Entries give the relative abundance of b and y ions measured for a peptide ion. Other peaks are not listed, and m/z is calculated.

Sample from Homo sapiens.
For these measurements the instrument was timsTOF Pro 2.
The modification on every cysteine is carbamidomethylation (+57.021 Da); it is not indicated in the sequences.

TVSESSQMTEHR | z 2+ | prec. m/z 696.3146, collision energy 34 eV
288.155 9 b3+
312.178 23 y2+
417.198 22 b4+
441.220 14 y3+
504.230 15 b5+
542.268 100 y4+
591.262 4 b6+
673.309 50 y5+
719.321 23 b7+
801.367 58 y6+
850.361 28 b8+
888.399 58 y7+
951.409 17 b9+
975.431 65 y8+
1104.474 16 y9+
1191.506 65 y10+
1217.510 3 b11+
1290.574 4 y11+

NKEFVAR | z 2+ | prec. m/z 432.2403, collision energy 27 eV
243.145 13 b2+
246.156 15 y2+
345.224 28 y3+
372.188 34 b3+
492.293 58 y4+
618.325 18 b5+
621.336 100 y5+
749.430 23 y6+

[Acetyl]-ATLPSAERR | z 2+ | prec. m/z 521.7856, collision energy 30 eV
215.103 8 b2+
328.187 7 b3+
331.220 13 y2+
531.300 12 y4+
583.309 14 b6+
618.332 10 y5+
715.385 100 y6+
828.469 4 y7+
868.452 8 b8+

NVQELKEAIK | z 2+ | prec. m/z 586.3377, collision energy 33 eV
260.197 76 y2+
331.234 68 y3+
342.177 43 b3+
460.277 37 y4+
471.220 52 b4+
584.304 71 b5+
588.372 55 y5+
701.456 62 y6+
712.399 42 b6+
830.498 86 y7+
841.441 79 b7+
912.479 25 b8+
958.557 100 y8+
1025.563 24 b9+

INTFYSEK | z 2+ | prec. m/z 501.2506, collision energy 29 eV
276.155 86 y2+
363.187 93 y3+
526.251 81 y4+
673.319 96 y5+
774.367 100 y6+
888.410 69 y7+

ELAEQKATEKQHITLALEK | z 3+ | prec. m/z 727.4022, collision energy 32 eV
460.277 35 y4+
526.809 53 y9++
573.361 39 y5+
674.408 45 y6+
697.357 100 b12++
753.899 47 b13++
787.492 62 y7+
805.467 43 y14++
869.497 64 y15++
969.536 36 y17++
1000.495 28 b9+
1017.547 15 b18++
1180.705 30 y10+

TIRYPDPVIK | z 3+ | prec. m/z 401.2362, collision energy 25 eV
260.197 97 y2+
359.265 40 y3+
371.240 89 b3+
373.695 76 b6++
416.234 74 y7++
456.318 100 y4+
534.303 51 b4+
550.827 50 y9++
746.383 52 b6+

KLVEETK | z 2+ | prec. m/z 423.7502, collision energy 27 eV
248.160 38 y2+
377.203 35 y3+
506.246 56 y4+
599.340 75 b5+
605.314 100 y5+
700.388 68 b6+
718.398 69 y6+

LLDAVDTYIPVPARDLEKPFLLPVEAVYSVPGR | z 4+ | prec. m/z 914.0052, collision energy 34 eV
329.193 29 y3+
413.239 52 b4+
489.256 78 y9++
512.308 100 b5+
515.294 72 y5+
587.317 97 y11++
627.335 52 b6+
678.357 55 y6+
728.383 73 b7+
777.425 27 y7+
848.462 31 y8+
891.446 82 b8+
977.505 20 y9+
1004.530 43 b9+
1007.572 60 y18++
1076.573 63 y10+
1127.609 82 b20++
1173.626 49 y11+
1240.694 61 b22++
1297.704 96 b12+
1325.242 50 y24++

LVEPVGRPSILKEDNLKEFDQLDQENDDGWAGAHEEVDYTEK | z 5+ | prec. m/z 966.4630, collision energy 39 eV
342.202 48 b3+
376.227 50 b7++
439.255 44 b4+
540.266 45 y4+
575.257 41 y9++
581.353 100 b11++
610.775 13 y10++
639.286 35 y11++
655.293 50 y5+
674.804 36 y12++
709.922 79 b13++
754.362 42 y6+
767.844 57 y13++
796.355 45 y14++
853.868 41 y15++
880.999 48 b16++
883.404 56 y7+
911.382 52 y16++
968.403 28 y17++
1009.568 36 b18++
1012.447 22 y8+
1032.925 37 y18++
1096.954 43 y19++
1140.615 31 b20++
1149.506 33 y9+
1154.467 57 y20++
1220.543 53 y10+
1261.187 44 b22++
1277.564 24 y11+
1348.602 15 y12+
1470.608 55 y25++

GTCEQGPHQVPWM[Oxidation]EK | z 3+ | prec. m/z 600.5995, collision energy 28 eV
576.208 73 b5+
612.795 96 y10++
676.824 85 y11++
706.323 89 y5+
741.346 45 y12++
821.361 100 y13++

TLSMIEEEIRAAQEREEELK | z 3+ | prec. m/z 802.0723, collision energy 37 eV
215.139 30 b2+
260.197 63 y2+
302.171 45 b3+
402.217 45 y6++
433.212 27 b4+
546.296 15 b5+
675.338 15 b6+
679.855 22 y11++
736.397 22 y12++
800.918 28 y13++
801.396 47 b14++
803.426 23 y6+
865.439 20 y14++
929.961 30 y15++
986.503 56 y16++
1008.489 24 b17++
1052.023 100 y17++
1060.527 25 y8+
1073.010 50 b18++
1095.539 91 y18++
1129.552 29 b19++
1152.081 25 y19++
1202.601 13 y10+
1202.609 16 b10+

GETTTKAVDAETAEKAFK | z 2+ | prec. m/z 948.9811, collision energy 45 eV
490.214 100 b5+
493.313 55 y4+
622.356 72 y5+
689.346 9 b7+
788.415 61 b8+
794.441 86 y7+
903.442 43 b9+
923.483 40 y8+
974.479 71 b10+
1103.521 39 b11+
1404.649 65 b14+